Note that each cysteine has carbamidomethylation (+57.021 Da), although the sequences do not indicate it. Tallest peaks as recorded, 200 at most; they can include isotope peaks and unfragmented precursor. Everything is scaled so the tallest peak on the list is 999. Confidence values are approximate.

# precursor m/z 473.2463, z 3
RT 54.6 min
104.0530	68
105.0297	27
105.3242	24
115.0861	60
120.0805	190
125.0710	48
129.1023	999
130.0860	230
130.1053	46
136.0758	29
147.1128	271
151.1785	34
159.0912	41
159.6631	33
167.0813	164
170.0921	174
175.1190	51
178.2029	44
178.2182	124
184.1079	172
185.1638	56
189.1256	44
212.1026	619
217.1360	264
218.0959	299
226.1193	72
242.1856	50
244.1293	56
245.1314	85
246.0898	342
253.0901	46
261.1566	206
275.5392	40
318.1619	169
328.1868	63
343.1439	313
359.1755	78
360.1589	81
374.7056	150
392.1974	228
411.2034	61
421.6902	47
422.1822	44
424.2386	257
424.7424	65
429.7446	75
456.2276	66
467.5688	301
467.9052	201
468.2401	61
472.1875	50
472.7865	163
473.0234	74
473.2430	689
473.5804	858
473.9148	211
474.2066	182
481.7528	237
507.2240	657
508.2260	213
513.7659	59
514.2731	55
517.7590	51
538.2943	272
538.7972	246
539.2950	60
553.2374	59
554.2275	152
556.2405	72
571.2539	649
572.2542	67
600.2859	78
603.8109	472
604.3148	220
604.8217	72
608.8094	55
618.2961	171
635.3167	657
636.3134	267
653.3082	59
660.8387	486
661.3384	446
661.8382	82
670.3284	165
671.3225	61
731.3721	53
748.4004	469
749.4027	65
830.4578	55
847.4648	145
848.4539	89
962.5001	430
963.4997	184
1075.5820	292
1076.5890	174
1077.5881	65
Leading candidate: PNMLDVLKDMNK (0.99)
Molecular formula: C60H104N16O19S2; Calculated monoisotopic mass: 1416.7105 Da; Error: +4.6 ppm; Explained intensity: 88%; Bond coverage: 11 of 11; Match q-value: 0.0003; Specificity: one end was not made by the enzyme; Order not shown by the fragments: none
Peak identities:
147.1128	y1
261.1566	y2
392.1974	y3
507.2240	y4
635.3167	y5
318.1619	y5^2
748.4004	y6
374.7056	y6^2
847.4648	y7
424.2386	y7^2
962.5001	y8
481.7528	y8^2
1075.5820	y9
538.2943	y9^2
603.8109	y10^2
660.8387	y11^2
212.1026	b2
343.1439	b3
456.2276	b4
571.2539	b5
670.3284	b6
513.7659	b9^2
129.1023	y1-18
130.0860	y1-17
244.1293	y2-17
618.2961	y5-17
731.3721	y6-17
553.2374	b5-18
554.2275	b5-17
184.1079	a2
467.5688	parent-17^3
473.2430	parent^3
217.1360	int. ML-28
218.0959	int. NM-28
242.1856	int. LK
245.1314	int. ML
246.0898	int. NM
328.1868	int. LDV
359.1755	int. NML
360.1589	int. MLD
474.2066	int. NMLD
104.0530	Imm-M
130.1053	y1-18+i
424.7424	y7^2+i
467.9052	parent-17^3+i
468.2401	parent-17^3+2i
473.5804	parent^3+i
473.9148	parent^3+2i
508.2260	y4+i
514.2731	b9^2+i
538.7972	y9^2+i
539.2950	y9^2+2i
572.2542	b5+i
604.3148	y10^2+i
604.8217	y10^2+2i
636.3134	y5+i
661.3384	y11^2+i
661.8382	y11^2+2i
671.3225	b6+i
749.4027	y6+i
848.4539	y7+i
963.4997	y8+i
1076.5890	y9+i
1077.5881	y9+2i

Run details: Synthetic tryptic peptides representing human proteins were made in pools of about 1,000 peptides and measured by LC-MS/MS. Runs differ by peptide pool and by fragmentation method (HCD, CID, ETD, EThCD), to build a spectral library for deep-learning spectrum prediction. Synthetic tryptic peptide pools, 1 h LC gradient, Orbitrap Fusion Lumos, DDA with HCD, ion trap CID, ETD fragmentation methods. Sample details: run type: standard; material: synthetic tryptic peptide pool. Fragmentation method: HCD. Source: synthetic peptides.